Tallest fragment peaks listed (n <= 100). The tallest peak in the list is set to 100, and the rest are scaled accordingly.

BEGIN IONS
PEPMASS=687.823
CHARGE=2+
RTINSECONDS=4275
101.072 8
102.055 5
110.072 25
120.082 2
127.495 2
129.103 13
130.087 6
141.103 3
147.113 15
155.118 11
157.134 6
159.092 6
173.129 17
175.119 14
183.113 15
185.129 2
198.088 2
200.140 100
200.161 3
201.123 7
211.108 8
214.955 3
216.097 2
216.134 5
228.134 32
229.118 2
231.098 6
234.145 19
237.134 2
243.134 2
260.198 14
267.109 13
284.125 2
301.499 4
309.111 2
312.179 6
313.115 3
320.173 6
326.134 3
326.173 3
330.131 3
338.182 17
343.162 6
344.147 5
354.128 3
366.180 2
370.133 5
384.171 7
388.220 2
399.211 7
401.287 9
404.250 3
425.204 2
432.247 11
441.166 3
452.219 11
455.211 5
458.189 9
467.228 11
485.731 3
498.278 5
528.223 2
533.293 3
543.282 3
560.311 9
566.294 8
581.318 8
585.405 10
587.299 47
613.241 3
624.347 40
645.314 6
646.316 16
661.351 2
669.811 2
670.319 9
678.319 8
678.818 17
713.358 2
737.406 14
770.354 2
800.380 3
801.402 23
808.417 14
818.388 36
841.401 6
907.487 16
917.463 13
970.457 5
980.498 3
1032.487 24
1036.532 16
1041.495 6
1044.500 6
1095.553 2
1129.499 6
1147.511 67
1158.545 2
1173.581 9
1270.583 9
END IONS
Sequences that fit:
1. NLDDVEEQGDLK (prob. 99%)
Mods: none
Elemental formula: C56H91N15O25
Calculated monoisotopic mass: 1373.6311 Da
Intensity explained: 41%
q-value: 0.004
From protein: Actin-histidine N-methyltransferase (SETD3, Q5ZML9)
Position in protein: 525-536
Taxon: Gallus gallus
Order not fixed by the main ion series: N1-L2, G9-D10
Ions assigned: 101.07: imm. Q; 102.06: imm. E; 129.10: y_1-H2O; 130.09: y_1-NH3; 147.11: y_1; 200.14: a_2; 211.11: b_2-NH3; 228.13: b_2; 260.20: y_2; 326.13: b_3-NH3; 330.13: int DDV; 343.16: b_3; 344.15: int LDD; 432.25: y_4; 441.17: b_4-NH3; 458.19: b_4; 543.28: y_5-NH3; 560.31: y_5; 678.82: prec-H2O++; 800.38: y_7-H2O; 818.39: y_7; 917.46: y_8; 1032.49: y_9; 1129.50: y_10-H2O; 1147.51: y_10
Likely co-fragmented peptide: TVHEVFQEAVSK, charge 2, m/z 687.36; its peaks: 201.12: b_2; 234.15: y_2; 338.18: b_3; 404.25: y_4; 467.23: b_4; 533.29: y_5; 566.29: b_5; 661.35: y_6; 713.36: b_6; 808.42: y_7; 907.49: y_8; 1036.53: y_9

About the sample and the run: Experimental condition: organism: Gallus gallus; fraction: high-pH fraction 7. Peptides were generated by digestion with trypsin. Spectra were acquired by HCD fragmentation; the instrument was Q Exactive.